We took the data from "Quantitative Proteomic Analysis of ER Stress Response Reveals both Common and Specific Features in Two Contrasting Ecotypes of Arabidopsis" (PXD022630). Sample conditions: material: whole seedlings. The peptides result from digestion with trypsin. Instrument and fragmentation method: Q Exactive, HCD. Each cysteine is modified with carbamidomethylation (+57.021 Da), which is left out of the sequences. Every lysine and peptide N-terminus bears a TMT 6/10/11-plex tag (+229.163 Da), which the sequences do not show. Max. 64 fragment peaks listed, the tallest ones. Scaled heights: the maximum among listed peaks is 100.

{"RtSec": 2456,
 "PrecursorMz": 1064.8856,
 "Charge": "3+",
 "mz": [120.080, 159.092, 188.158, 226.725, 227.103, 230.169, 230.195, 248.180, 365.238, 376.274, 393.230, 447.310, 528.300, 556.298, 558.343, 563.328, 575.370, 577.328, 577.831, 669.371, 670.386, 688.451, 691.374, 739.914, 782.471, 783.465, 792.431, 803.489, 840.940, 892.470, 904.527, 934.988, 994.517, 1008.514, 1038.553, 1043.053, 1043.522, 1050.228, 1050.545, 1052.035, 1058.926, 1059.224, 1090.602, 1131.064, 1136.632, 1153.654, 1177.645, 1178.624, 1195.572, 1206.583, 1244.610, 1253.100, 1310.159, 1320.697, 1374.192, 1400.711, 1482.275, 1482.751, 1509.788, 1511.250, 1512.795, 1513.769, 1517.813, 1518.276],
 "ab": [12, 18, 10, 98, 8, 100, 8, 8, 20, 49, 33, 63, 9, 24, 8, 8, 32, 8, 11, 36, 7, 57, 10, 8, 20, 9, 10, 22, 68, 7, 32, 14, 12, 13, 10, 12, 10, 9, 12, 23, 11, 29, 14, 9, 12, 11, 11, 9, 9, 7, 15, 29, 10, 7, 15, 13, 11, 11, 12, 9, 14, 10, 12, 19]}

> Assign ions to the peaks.
y1 +K at 376.274 | y2 +A at 447.310 | y3 +Q at 575.370 | y4 +L at 688.451 | y5 +D at 803.489 | y6 +T at 904.527 | y7 +W at 1090.602 | y8 +S at 1177.645 | y11 +TSF at 1512.795 | y22(2+) at 1400.711 | b1 +Y at 393.230 | b2 +Y at 556.298 | b3 +L at 669.371 | b4 +L at 782.471 | b7 +TNR at 1153.654 | b7(2+) at 577.328 | b10(2+) +PEV at 739.914 | b12(2+) +SD at 840.940 | b14(2+) +TS at 934.988 | b15(2+) +F at 1008.514 | b16(2+) +S at 1052.035 | b18(2+) +WT at 1195.572 | b19(2+) +D at 1253.100 | y3-17 at 558.343 | y21-18(2+) at 1310.159 | b7-17 at 1136.632 | b16-18(2+) at 1043.053 | b16-17(2+) at 1043.522 | b19-17(2+) at 1244.610 | a1 at 365.238 | a2 at 528.300 | precursor-17(3+) at 1059.224 | int. PE at 227.103 | imm(F) at 120.080 | imm(W) at 159.092 | intact tag at 230.169 | b4 isotope at 783.465

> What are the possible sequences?
YYLLTNRPEVSDTSFSWTDLQAK
Probability correct: 0.99

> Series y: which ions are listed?
y1, y2, y3, y4, y5, y6, y7, y8, y11 and y22.